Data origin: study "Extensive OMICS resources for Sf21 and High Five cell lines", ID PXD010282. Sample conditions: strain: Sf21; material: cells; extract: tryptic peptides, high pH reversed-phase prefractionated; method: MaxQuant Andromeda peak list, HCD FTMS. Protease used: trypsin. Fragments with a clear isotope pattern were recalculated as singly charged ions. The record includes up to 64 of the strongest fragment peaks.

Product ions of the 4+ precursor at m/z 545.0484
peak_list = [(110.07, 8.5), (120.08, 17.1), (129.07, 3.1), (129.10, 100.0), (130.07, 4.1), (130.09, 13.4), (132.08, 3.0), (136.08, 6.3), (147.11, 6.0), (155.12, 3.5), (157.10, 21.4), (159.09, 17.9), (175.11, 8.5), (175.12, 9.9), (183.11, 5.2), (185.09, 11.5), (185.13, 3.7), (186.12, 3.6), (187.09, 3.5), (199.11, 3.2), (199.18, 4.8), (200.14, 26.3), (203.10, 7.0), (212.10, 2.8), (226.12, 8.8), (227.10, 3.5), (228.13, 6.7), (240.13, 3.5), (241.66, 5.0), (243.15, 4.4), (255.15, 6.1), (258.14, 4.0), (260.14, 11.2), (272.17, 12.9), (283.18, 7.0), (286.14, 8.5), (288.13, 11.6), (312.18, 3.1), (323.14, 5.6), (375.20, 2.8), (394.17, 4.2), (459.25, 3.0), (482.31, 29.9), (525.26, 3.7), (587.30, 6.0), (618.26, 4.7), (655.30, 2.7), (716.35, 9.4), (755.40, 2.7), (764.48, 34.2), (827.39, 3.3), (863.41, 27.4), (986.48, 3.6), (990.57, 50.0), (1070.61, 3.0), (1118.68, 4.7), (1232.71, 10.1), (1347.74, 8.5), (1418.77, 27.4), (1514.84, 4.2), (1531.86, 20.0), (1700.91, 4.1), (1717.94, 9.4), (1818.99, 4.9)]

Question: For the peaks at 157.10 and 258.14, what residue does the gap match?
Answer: For a gap of 101.04, the match is threonine (T), with residue mass 101.05.

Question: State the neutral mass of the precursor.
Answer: 2176.164 Da, from (m/z − 1.00728) × 4.

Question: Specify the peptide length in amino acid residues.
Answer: Its length is 20 residues.

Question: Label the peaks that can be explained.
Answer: 129.10 [a2], 157.10 [b2], 159.09 [immonium W], 175.11 [internal-TT-28], 175.12 [y1], 185.09 [internal-TT-18], 185.13 [internal-LA], 186.12 [internal-GK], 199.11 [internal-PE-28], 203.10 [internal-TT], 227.10 [internal-PE], 240.13 [b3-18], 241.66 [y4^2], 243.15 [internal-NK], 255.15 [y2-17], 258.14 [b3], 260.14 [internal-TW-28], 272.17 [y2], 283.18 [internal-PGK], 288.13 [internal-TW], 482.31 [y4], 764.48 [y7], 990.57 [y9], 1118.68 [y10], 1232.71 [y11], 1347.74 [y12], 1418.77 [y13], 1514.84 [y14-17], 1531.86 [y14], 1700.91 [y15-17], 1717.94 [y15], 1818.99 [y16]

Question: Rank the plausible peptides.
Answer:
  GVTTTWLADNKPEPGKPLPR (confidence 99%)

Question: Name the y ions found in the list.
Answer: y1, y2, y4, y7, y9, y10, y11, y12, y13, y14, y15 and y16.

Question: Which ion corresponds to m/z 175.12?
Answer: The peak at m/z 175.12 comes from y1, that is, the last residue (R), charge 1+.